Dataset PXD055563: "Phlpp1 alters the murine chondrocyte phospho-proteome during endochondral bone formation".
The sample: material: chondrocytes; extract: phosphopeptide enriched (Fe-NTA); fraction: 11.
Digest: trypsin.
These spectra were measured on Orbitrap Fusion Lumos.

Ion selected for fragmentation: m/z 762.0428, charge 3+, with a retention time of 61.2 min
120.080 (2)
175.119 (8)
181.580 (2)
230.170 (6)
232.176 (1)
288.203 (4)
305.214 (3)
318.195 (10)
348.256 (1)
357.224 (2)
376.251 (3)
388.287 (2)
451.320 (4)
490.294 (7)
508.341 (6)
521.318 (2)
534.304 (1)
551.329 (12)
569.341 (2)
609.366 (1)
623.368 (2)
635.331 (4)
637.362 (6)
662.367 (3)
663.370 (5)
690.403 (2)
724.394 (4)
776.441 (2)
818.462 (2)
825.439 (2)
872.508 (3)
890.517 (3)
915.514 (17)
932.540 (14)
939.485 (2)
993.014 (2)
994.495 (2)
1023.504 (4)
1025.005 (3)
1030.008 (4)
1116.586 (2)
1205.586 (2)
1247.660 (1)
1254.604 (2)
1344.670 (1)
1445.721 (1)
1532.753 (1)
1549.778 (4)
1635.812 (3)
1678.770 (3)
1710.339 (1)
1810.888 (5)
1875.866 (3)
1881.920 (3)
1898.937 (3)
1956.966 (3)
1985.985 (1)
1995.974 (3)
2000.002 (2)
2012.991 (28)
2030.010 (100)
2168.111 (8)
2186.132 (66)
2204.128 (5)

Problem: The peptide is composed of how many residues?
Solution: The peptide has 18 residues.

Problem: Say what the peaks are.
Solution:
m/z 120.080: F immonium
m/z 175.119: y1
m/z 288.203: y2
m/z 305.214: tag ion
m/z 348.256: a1
m/z 357.224: y3-H3PO4
m/z 376.251: b1
m/z 490.294: b2
m/z 551.329: y5-H3PO4
m/z 609.366: a3
m/z 637.362: b3
m/z 724.394: b4
m/z 825.439: b5
m/z 932.540: y9-H3PO4
m/z 939.485: b6
m/z 1247.660: y12-H3PO4
m/z 1254.604: b9
m/z 1549.778: y15-H3PO4
m/z 1635.812: b13
m/z 1810.888: y17-H3PO4
m/z 1898.937: b16-H3PO4

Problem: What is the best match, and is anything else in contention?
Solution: [+304.2071]-ANFSTNNSNPGARPPS[+79.9663]LR
ID confidence: 99%

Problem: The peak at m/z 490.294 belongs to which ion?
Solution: The peak at m/z 490.294 is the ion b2, which here means the first 2 residues (AN), charge 1+.

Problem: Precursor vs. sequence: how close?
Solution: A theoretical m/z of 762.0433 puts the error at -0.7 ppm.